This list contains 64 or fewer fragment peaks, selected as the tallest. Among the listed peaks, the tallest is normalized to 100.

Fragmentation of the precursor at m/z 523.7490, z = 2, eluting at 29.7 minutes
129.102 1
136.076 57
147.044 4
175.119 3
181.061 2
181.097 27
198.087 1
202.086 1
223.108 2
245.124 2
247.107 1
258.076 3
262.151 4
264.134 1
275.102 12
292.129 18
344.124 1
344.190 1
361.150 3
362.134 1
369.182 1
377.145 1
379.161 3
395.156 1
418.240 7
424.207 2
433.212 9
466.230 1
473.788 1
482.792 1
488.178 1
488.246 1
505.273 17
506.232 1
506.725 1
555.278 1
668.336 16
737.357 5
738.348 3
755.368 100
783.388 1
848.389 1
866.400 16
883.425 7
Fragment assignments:
ion	m/z
y1	175.119
y2	262.151
y4	418.240
y5	505.273
y6	668.336
y7	755.368
y8	883.425
b2	292.129
b3	379.161
y2-NH3	245.124
y3-NH3	344.190
y5-NH3	488.246
y7-H2O	737.357
y7-NH3	738.348
y7-H2O²⁺	369.182
y8-NH3	866.400
y8-H2O²⁺	433.212
b2-NH3	275.102
b3-H2O	361.150
b3-NH3	362.134
a2	264.134
int SYSG	395.156
imm. Y	136.076
First choice: YQSYSGVSR
Confidence: 0.99
Chemical formula: C45H67N13O16 | Theoretical neutral mass: 1045.4829 Da | Share of listed intensity explained: 83% | Bond coverage: 7 of 8 | Order taken from the database: G6-V7

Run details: Digestion protease: trypsin. The instrument was Q Exactive HF.